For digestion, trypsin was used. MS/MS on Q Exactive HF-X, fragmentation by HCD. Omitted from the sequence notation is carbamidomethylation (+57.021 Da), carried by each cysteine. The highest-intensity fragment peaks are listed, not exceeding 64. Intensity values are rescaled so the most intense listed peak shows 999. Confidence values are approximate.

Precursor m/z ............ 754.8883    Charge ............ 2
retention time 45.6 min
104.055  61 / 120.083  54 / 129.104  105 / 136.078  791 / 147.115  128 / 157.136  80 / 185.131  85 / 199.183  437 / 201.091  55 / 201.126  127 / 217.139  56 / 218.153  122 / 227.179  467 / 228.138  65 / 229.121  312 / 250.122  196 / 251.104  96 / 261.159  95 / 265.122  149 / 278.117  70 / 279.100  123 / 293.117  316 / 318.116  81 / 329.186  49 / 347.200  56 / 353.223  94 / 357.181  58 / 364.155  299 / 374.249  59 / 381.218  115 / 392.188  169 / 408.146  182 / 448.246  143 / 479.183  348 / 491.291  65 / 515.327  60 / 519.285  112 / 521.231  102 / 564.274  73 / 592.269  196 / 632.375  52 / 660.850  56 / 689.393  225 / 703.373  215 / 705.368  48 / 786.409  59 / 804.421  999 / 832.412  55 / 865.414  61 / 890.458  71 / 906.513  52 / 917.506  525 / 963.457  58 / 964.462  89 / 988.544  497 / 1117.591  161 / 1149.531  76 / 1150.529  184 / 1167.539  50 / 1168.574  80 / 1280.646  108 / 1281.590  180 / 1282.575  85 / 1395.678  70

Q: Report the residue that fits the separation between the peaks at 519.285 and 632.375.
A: The gap equals 113.090 and corresponds to leucine or isoleucine (L/I), which has a residue mass of 113.084.

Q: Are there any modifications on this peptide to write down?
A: Yes. Modification(s): deamidation on N7.

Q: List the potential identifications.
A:
- IDYEAIN[+0.9840]GLATEAK, 99%

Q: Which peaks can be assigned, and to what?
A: 804.421 = y8, 136.078 = imm. Y, 917.506 = y9, 988.544 = y10, 479.183 = int. DYEA, 293.117 = int. YE, 229.121 = b2, 364.155 = int. YEA, 689.393 = y7, 592.269 = b5, 408.146 = int. DYE, 392.188 = b3, 1117.591 = y11, 265.122 = int. YE-CO, 448.246 = y4, 147.115 = y1, 201.126 = a2, 279.100 = int. DY, 218.153 = y2, 519.285 = y5, 1280.646 = y12, 129.104 = y1-H2O, 521.231 = b4, 251.104 = int. DY-CO, 185.131 = int. AI, 157.136 = int. AI-CO, 564.274 = a5, 1395.678 = y13, 786.409 = y8-H2O, 357.181 = int. AIN[+0.9840]G, 347.200 = y3, 201.091 = int. EA, 632.375 = y6, 329.186 = y3-H2O